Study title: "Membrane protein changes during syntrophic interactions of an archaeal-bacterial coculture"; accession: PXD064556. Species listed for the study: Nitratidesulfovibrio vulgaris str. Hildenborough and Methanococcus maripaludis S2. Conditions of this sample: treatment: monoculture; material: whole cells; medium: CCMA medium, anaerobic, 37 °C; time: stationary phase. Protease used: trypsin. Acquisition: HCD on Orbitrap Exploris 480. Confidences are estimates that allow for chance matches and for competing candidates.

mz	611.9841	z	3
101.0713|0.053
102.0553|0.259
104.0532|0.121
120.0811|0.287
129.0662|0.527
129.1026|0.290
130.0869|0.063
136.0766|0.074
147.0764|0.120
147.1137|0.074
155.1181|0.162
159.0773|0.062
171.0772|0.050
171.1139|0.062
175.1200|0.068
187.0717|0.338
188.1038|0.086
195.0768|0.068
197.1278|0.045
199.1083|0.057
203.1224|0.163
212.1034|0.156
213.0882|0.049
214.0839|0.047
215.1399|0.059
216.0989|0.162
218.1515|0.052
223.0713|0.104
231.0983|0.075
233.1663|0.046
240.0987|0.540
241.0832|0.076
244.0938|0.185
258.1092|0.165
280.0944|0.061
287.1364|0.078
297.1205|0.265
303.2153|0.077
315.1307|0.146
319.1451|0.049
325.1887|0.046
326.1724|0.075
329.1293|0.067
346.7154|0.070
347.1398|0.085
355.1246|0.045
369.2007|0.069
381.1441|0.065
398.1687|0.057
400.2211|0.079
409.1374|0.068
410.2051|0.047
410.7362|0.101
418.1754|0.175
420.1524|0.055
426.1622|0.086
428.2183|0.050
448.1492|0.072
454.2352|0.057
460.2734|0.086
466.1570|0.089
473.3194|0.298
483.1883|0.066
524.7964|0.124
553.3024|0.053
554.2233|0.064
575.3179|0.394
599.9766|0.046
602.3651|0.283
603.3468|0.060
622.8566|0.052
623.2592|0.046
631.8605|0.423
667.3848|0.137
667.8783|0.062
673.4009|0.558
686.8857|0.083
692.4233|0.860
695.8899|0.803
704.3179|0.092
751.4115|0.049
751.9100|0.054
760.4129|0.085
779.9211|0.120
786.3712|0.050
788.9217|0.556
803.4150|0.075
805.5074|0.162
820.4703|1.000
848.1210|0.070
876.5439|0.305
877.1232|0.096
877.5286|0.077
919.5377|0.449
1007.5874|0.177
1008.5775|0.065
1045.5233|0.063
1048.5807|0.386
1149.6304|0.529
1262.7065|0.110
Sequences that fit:
#1 EQGEGALTEVFAEGIRK (0.99)
Modified residues: none; Molecular formula: C79H128N22O28; Calculated monoisotopic mass: 1832.9268 Da; Mass error: +2.0 ppm; Bonds covered: 14 of 16; Organism: Methanococcus maripaludis
Peaks accounted for: 147.1137 y1, 303.2153 y2, 473.3194 y4, 602.3651 y5, 673.4009 y6, 820.4703 y7, 410.7362 y7 2+, 919.5377 y8, 460.2734 y8 2+, 1048.5807 y9, 524.7964 y9 2+, 1149.6304 y10, 575.3179 y10 2+, 1262.7065 y11, 631.8605 y11 2+, 667.3848 y12 2+, 695.8899 y13 2+, 760.4129 y14 2+, 788.9217 y15 2+, 258.1092 b2, 315.1307 b3, 786.3712 b8, 129.1026 y1-H2O, 130.0869 y1-NH3, 622.8566 y11-H2O 2+, 686.8857 y13-H2O 2+, 751.4115 y14-H2O 2+, 779.9211 y15-H2O 2+, 240.0987 b2-H2O, 241.0832 b2-NH3, 297.1205 b3-H2O, 426.1622 b4-H2O, 483.1883 b5-H2O, 554.2233 b6-H2O, 102.0553 a1, 287.1364 a3, 129.0662 internal-GA, 159.0773 internal-GE-CO, 171.1139 internal-GI, 187.0717 internal-GE, 197.1278 internal-LT-H2O, 213.0882 internal-TE-H2O, 215.1399 internal-LT, 231.0983 internal-TE, 244.0938 internal-GEG, 101.0713 imm. Q, 120.0811 imm. F, 751.9100 y14-H2O 2+ isotope